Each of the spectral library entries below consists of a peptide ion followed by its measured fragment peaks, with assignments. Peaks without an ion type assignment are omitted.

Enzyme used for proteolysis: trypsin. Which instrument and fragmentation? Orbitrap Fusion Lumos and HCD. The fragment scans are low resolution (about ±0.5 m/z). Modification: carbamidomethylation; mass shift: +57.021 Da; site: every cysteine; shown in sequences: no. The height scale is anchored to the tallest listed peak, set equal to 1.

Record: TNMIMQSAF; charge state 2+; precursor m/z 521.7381
166.1(1.000) <y1>|198.1(0.130) <b2-H2O>|216.1(0.505) <b2>|237.2(0.211) <y2>|324.1(0.074) <y3>|329.1(0.160) <b3-H2O>
347.1(0.728) <b3>|434.2(0.128) <y4-H2O>|443.2(0.106) <b4-NH3>|460.3(0.409) <b4>|461.2(0.101) <b4 isotope>|573.4(0.104) <b5-H2O>
574.3(0.120) <b5-NH3>|591.4(0.261) <b5>|592.3(0.096) <b5 isotope>|719.5(0.075) <b6>|788.4(0.126) <b7-H2O>|806.3(0.081) <b7>
Confidence: firm

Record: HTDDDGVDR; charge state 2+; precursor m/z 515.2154
175.1(0.104) <y1>|211.1(0.043) <a2>|239.1(0.138) <b2>|273.1(0.025) <y2-NH3>|446.3(0.157) <y4>|447.4(0.060) <y4 isotope>
451.3(0.163) <b4-H2O>|469.2(0.051) <b4>|506.5(1.000) <precursor-H2O²⁺>|561.3(0.087) <y5>|566.1(0.033) <b5-H2O>|584.2(0.031) <b5>
641.3(0.023) <b6>|676.4(0.109) <y6>|677.3(0.039) <y6 isotope>|740.3(0.023) <b7>|791.4(0.241) <y7>|792.3(0.098) <y7 isotope>
855.4(0.035) <b8>|874.4(0.035) <y8-H2O>|892.4(0.438) <y8>|893.4(0.175) <y8 isotope>
Confidence: firm

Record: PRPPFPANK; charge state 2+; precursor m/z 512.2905
226.2(0.157) <a2>|243.1(0.110) <y2-H2O>|244.2(0.170) <y2-NH3>|254.2(0.720) <b2>|261.2(0.340) <y2>|412.3(0.142) <y4-NH3>
429.3(0.405) <y4>|448.4(0.078) <b4>|595.4(1.000) <b5>|596.4(0.340) <b5 isotope>|763.5(0.640) <b7>|764.5(0.342) <b7 isotope>
770.4(0.721) <y7>|771.4(0.381) <y7 isotope>|877.5(0.429) <b8>
Confidence: firm